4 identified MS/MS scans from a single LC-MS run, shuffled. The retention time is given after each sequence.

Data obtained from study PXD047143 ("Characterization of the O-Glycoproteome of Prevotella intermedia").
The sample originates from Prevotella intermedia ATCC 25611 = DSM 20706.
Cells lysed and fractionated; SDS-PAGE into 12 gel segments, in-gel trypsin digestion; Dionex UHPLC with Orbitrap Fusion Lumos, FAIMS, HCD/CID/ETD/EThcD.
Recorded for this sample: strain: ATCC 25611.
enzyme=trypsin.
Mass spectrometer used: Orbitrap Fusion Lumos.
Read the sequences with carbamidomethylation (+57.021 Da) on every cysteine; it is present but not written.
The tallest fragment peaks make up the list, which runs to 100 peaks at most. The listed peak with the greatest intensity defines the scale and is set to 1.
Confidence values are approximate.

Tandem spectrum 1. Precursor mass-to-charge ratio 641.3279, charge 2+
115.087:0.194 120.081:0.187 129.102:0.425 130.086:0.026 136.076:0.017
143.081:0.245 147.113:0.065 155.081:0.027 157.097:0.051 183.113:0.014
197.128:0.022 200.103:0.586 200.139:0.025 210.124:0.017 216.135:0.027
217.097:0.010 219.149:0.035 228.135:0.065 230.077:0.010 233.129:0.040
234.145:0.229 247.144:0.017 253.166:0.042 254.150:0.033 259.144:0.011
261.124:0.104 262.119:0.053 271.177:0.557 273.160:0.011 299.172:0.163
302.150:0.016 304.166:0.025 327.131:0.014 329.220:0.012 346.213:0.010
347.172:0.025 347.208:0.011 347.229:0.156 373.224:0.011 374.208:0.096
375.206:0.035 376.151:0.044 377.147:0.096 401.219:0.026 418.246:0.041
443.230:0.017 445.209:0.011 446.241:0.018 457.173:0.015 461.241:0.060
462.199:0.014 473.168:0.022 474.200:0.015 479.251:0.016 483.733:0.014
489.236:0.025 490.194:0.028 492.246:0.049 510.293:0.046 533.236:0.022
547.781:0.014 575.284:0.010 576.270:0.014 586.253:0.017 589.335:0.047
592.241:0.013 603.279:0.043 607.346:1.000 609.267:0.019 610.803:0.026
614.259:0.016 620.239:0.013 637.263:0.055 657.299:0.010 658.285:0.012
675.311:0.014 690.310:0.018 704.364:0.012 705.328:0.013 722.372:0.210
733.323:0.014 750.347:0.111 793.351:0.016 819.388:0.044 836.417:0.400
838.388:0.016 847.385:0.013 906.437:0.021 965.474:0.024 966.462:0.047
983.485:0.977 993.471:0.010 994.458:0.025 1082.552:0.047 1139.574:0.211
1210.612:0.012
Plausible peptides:
#1 AAGVFNDPYLSK	99%
Assigned peaks: 607.346 y5 | 983.485 y8 | 200.103 b3 | 271.177 a4 | 129.102 y1-H2O | 836.417 y7 | 143.081 b2 | 234.145 y2 | 1139.574 y10 | 722.372 y6 | 115.087 a2 | 120.081 immonium F | 299.172 b4 | 347.229 y3 | 261.124 internal PY | 374.208 internal PYL | 377.147 internal FND | 147.113 y1 | 228.135 internal AGV | 461.241 internal PYLS | 262.119 internal FN | 157.097 internal GV | 492.246 y8(2+) | 966.462 y8-NH3 | 1082.552 y9 | 589.335 y5-H2O | 510.293 y4 | 376.151 internal DPY | 819.388 y7-NH3 | 418.246 a5 | 233.129 internal PY-CO | 375.206 internal AGVF | 219.149 internal VF-CO | 490.194 internal NDPY | 216.135 y2-H2O | 130.086 y1-NH3 | 304.166 internal GVF | 489.236 internal DPYL | 965.474 y8-H2O | 446.241 b5 | 136.076 immonium Y | 247.144 internal VF | 474.200 internal FNDP | 675.311 b7 | 327.131 internal NDP | 483.733 y8-NH3(2+) | 704.364 y6-H2O | 1210.612 y11 | 658.285 b7-NH3 | 329.220 y3-H2O | 657.299 b7-H2O | 230.077 internal ND
Retention time: 35.3 min

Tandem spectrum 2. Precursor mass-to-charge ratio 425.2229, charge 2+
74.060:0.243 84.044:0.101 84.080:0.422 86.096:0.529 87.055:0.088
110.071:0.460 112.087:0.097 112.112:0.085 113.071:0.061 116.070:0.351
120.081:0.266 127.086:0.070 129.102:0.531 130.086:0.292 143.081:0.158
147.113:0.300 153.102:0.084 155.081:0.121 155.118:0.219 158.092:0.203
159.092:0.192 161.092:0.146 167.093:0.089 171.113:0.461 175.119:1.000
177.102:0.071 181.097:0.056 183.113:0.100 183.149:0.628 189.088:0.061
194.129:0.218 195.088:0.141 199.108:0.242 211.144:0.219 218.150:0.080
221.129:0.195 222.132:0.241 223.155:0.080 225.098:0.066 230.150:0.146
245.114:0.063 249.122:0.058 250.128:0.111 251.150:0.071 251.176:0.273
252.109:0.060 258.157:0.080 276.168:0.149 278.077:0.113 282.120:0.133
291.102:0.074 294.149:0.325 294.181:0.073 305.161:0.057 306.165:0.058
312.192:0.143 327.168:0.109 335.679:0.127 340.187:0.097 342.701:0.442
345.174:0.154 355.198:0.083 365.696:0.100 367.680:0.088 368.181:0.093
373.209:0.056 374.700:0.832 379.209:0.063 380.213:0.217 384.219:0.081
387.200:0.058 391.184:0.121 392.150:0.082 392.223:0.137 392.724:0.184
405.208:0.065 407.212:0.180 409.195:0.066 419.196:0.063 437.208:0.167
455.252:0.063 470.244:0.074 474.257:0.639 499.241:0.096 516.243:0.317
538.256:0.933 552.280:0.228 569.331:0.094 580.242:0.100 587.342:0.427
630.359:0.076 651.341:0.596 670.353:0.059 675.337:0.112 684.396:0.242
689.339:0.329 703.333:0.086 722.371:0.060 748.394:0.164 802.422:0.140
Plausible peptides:
#1 TPITE(+14.02)M(+15.99)K	90%
Assigned peaks: 538.256 y4 | 374.700 y6(2+) | 474.257 y4-CH4SO | 651.341 y5 | 129.102 y1-H2O | 86.096 immonium L/I | 171.113 a2 | 342.701 y6-CH4SO(2+) | 587.342 y5-CH4SO | 84.080 immonium K-NH3 | 294.149 y2 | 147.113 y1 | 130.086 y1-NH3 | 74.060 a1 | 199.108 b2 | 684.396 y6-CH4SO | 437.208 y3 | 748.394 y6 | 230.150 y2-CH4SO | 312.192 b3 | 675.337 a6 | 365.696 y6-H2O(2+) | 703.333 b6 | 392.150 internal TE(+14.02)M(+15.99) | 294.181 b3-H2O | 419.196 y3-H2O | 455.252 internal PITE(+14.02) | 181.097 b2-H2O | 373.209 y3-CH4SO
Retention time: 20.7 min

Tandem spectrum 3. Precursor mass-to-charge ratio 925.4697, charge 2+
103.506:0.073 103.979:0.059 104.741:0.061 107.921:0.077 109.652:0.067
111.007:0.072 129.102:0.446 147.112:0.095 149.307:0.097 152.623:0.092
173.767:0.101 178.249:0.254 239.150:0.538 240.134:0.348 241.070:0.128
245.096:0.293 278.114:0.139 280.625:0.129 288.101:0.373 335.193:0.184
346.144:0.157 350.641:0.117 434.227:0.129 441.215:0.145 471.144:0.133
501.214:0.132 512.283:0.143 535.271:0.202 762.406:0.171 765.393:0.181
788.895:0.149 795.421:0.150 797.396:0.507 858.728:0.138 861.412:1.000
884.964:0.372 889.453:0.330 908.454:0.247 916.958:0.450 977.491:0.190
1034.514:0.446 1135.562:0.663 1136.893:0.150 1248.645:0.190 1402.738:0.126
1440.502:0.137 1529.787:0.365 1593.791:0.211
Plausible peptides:
#1 QKPM(+15.99)TITGGGTLNAESTK	90%
#2 QKP(+15.99)MTITGGGTLNAESTK	5%
The doubt is over which residue is modified.
Assigned peaks under the best match: 1135.562 y12 | 239.150 b2-H2O | 797.396 y16(2+) | 916.958 prec-NH3(2+) | 129.102 y1-H2O | 1034.514 y11 | 1529.787 y16-CH4SO | 240.134 b2-NH3 | 1593.791 y16 | 535.271 y5 | 977.491 y10 | 1248.645 y13 | 335.193 y3 | 765.393 y16-CH4SO(2+) | 762.406 y7 | 346.144 internal PM(+15.99)T | 147.112 y1
Retention time: 22.8 min

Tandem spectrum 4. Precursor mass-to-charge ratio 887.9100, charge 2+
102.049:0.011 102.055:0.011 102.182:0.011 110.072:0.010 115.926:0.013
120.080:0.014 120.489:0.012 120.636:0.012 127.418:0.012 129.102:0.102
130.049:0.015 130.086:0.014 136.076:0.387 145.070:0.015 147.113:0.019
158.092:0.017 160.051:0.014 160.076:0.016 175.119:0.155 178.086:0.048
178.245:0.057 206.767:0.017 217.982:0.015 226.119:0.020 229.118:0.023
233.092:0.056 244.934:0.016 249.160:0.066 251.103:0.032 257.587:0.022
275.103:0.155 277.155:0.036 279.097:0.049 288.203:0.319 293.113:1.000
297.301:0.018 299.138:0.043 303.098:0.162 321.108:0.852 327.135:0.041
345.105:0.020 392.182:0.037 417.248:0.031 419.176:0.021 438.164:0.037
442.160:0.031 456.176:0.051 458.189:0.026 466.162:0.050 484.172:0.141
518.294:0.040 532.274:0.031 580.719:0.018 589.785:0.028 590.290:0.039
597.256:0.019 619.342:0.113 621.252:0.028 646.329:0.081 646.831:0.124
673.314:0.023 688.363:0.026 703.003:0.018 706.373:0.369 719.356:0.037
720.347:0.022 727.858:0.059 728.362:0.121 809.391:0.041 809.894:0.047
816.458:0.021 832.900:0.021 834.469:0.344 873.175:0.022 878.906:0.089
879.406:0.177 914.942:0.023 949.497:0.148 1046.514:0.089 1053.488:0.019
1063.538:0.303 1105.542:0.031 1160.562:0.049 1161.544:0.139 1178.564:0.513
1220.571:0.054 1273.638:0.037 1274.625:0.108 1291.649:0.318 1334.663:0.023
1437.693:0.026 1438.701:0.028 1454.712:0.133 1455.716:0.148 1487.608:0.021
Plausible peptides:
#1 (+42.01)-DYYLDNDKSTTEIR	85%
#2 anything else	15%
Assigned peaks: 293.113 a2 | 321.108 b2 | 1178.564 y10 | 136.076 immonium Y | 706.373 y6 | 834.469 y7 | 288.203 y2 | 1291.649 y11 | 1063.538 y9 | 879.406 prec-H2O(2+) iso1 | 303.098 b2-H2O | 175.119 y1 | 1455.716 y12 iso1 | 949.497 y8 | 484.172 b3 | 1161.544 y10-NH3 | 1454.712 y12 | 646.831 y11(2+) iso1 | 619.342 y5 | 1274.625 y11-NH3 | 1046.514 y9-NH3 | 878.906 prec-H2O(2+) | 646.329 y11(2+) | 249.160 internal YL-CO | 727.858 y12(2+) | 456.176 a3 | 466.162 b3-H2O | 1160.562 y10-H2O | 809.894 y13(2+) iso1 | 299.138 internal YY-CO | 809.391 y13(2+) | 327.135 internal YY | 518.294 y4 | 590.290 y10(2+) iso1 | 392.182 internal YLD | 1273.638 y11-H2O | 277.155 internal YL | 417.248 y3 | 532.274 y9(2+) | 1438.701 y12-NH3 iso1 | 589.785 y10(2+) | 458.189 internal LDND | 688.363 y6-H2O | 1437.693 y12-NH3 | 229.118 internal LD | 1487.608 b12 | 419.176 internal STTE | 816.458 y7-H2O | 345.105 internal DND | 597.256 b4 | 158.092 y1-NH3 | 130.049 a1 | 102.055 immonium E
Retention time: 34.4 min